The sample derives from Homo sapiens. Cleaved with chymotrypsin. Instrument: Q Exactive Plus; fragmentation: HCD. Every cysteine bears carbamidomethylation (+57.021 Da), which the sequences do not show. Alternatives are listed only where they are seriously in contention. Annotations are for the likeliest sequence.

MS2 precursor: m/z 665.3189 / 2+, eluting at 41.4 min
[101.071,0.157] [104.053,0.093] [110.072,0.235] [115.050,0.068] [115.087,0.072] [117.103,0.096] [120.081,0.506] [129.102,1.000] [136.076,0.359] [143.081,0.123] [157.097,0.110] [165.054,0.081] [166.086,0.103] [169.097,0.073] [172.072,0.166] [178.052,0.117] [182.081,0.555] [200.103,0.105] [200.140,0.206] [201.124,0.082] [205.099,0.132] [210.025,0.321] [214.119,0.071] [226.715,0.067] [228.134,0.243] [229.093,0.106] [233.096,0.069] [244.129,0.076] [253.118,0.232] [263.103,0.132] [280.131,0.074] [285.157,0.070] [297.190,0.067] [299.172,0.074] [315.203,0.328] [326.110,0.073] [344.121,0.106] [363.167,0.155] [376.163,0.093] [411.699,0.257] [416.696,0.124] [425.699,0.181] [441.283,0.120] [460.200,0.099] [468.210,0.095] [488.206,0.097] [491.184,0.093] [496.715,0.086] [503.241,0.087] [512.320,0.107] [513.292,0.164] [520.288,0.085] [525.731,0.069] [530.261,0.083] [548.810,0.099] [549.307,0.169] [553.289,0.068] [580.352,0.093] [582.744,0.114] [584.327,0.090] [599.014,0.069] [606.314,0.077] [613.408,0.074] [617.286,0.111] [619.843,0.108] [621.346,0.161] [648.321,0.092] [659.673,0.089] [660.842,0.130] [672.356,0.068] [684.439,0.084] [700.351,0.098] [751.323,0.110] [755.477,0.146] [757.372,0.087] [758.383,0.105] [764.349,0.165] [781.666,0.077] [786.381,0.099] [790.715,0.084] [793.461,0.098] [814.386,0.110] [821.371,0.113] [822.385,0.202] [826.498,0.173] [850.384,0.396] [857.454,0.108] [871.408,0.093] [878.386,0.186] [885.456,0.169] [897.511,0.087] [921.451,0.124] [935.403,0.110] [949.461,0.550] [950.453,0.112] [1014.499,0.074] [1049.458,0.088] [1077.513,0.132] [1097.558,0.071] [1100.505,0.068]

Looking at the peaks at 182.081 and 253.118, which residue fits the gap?
A residue mass of 71.037, that of alanine (A), matches the observed gap of 71.037.

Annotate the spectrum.
182.081 → y1 +Y
253.118 → y2 +A
1097.558 → y9
233.096 → b2 +TM
503.241 → b4 +NR
751.323 → b6 +M(ox)T
376.163 → b6++
850.384 → b7 +V
425.699 → b7++
949.461 → b8 +V
1077.513 → b9 +Q
363.167 → y3-H2O
416.696 → b7-H2O++
885.456 → b8-CH4SO
530.261 → b9-H2O++
205.099 → a2
299.172 → internal VQA
101.071 → immonium Q
104.053 → immonium M
136.076 → immonium Y

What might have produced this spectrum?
{"TMNRM(ox)TVVQAY": "confident"}